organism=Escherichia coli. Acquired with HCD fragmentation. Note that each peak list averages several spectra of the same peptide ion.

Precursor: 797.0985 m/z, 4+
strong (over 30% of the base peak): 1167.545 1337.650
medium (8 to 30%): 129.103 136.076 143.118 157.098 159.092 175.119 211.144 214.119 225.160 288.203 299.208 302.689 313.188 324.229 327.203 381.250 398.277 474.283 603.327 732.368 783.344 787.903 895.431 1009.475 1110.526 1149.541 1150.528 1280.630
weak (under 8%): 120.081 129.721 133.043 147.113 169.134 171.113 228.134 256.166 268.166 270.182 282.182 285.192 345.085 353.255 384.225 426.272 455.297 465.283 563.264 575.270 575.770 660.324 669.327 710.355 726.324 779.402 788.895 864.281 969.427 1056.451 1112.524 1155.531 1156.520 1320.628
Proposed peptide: DSC[+57.0215]QGDSGGPVVC[+57.0215]N[+0.9840]GQLQGIVSWGYGC[+57.0215]AQK
Confidence: 90%
Could also be: none close
Formula: C131H201N39O48S3
Ions assigned: y1-18 = 129.103, Imm-C(cam) = 133.043, Imm-Y = 136.076, y1 = 147.113, Imm-W = 159.092, b3-18 = 345.085, y5 = 563.264, y6 = 726.324, y7 = 783.344, b9 = 864.281, y8 = 969.427, y9 = 1056.451, y10 = 1155.531, y10 iso1 = 1156.520